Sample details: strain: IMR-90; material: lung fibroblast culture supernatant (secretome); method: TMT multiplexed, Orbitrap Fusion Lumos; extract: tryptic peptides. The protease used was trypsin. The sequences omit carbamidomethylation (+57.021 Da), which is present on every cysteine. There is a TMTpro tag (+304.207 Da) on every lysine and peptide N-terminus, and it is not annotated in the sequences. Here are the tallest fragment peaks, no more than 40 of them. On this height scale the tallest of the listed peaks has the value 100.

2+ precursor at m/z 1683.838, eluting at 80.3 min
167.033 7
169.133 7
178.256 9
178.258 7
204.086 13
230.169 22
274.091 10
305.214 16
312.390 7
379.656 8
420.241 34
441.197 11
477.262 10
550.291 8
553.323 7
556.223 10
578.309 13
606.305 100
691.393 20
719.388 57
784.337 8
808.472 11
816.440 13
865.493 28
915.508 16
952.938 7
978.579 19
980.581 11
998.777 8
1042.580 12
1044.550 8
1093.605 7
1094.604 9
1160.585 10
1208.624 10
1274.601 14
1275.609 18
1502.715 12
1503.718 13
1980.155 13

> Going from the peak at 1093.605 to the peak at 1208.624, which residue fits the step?
The gap amounts to 115.019; the matching residue is aspartate (D) at residue mass 115.027.

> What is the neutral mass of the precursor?
3365.661 Da. Working: subtract the proton mass 1.00728 from the m/z, then multiply by 2.

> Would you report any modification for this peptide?
None to report.

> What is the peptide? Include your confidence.
  DGELPVEDDIDLSDVELDDLGKDEL [confident]

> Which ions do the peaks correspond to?
y4 808.472
y5 865.493
y6 978.579
y7 1093.605
y8 1208.624
b1 420.241
b2 477.262
b3 606.305
b4 719.388
b5 816.440
b6 915.508
b7 1044.550
b9 1274.601
b11 1502.715
a3 578.309
a4 691.393
internal PVED 441.197
internal PVEDD 556.223
cleaved tag 305.214
y7 isotope 1094.604
b9 isotope 1275.609
b11 isotope 1503.718